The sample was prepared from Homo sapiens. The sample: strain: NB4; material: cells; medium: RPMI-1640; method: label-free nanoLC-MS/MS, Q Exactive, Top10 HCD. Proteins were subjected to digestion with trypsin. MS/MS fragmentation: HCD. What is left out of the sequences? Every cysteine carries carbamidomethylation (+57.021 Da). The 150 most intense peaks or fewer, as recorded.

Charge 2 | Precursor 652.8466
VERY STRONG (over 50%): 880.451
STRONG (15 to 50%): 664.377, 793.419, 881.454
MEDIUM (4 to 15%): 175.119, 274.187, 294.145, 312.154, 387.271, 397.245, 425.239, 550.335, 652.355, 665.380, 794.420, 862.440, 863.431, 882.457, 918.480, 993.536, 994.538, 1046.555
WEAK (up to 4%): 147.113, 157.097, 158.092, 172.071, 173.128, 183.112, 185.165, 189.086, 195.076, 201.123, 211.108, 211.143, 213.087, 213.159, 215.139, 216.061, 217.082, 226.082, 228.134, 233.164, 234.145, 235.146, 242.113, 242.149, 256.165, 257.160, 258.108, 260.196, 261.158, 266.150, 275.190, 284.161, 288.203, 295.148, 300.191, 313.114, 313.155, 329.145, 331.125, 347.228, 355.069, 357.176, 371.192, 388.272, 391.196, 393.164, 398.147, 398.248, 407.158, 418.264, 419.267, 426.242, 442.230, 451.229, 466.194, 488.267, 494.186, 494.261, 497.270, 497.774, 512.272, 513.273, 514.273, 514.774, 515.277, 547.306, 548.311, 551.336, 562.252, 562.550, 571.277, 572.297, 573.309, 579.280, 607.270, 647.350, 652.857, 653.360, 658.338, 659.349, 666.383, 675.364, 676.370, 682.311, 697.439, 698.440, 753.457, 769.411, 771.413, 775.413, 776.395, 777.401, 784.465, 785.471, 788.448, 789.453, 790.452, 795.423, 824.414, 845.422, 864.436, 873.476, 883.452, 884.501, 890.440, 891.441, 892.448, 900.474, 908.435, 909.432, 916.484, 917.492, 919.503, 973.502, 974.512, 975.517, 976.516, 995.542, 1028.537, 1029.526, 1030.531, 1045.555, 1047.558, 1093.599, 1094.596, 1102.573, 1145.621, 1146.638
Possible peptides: {"[Gln->pyro-Glu]-QTVISENYLVR": 0.99}
Mods: cyclisation to pyroglutamate on the N-terminus
Chemical formula: C58H93N15O19
Precursor mass error: +1.1 ppm
Bonds covered: 9 of 10
Taxon: Homo sapiens
Stretches of unproven order: Q1-T2
What each peak is: y1 175.119, y2 274.187, y3 387.271, y4 550.335, y5 664.377, y6 793.419, y7 880.451, y8 993.536, y8 2+ 497.270, b2 213.087, b3 312.154, b4 425.239, b5 512.272, y1-NH3 158.092, y2-NH3 257.160, y5-NH3 647.350, y6-H2O 775.413, y6-NH3 776.395, y7-H2O 862.440, y7-NH3 863.431, y8-H2O 2+ 488.267, b2-H2O 195.076, b3-H2O 294.145, b5-H2O 494.261, a3 284.161, a4 397.245, int(TV-CO) 173.128, int(TV-H2O) 183.112, int(VI-CO) 185.165, int(SE-CO) 189.086, int(TV) 201.123, int(VI) 213.159, int(SE) 217.082, int(VIS) 300.191, int(SEN-H2O) 313.114, int(SEN) 331.125, int(NYL) 391.196, int(ENY) 407.158, int(SENY) 494.186, y2 iso1 275.190, b3-H2O iso1 295.148, b3 iso1 313.155, y3 iso1 388.272, a4 iso1 398.248, b4 iso1 426.242, y8 2+ iso1 497.774, b5 iso1 513.273, y4 iso1 551.336, y5 iso1 665.380, y5 iso2 666.383, y6-NH3 iso1 777.401, y6 iso1 794.420, y6 iso2 795.423, y7-NH3 iso1 864.436, y7 iso1 881.454, y7 iso2 882.457, y8 iso1 994.538, y8 iso2 995.542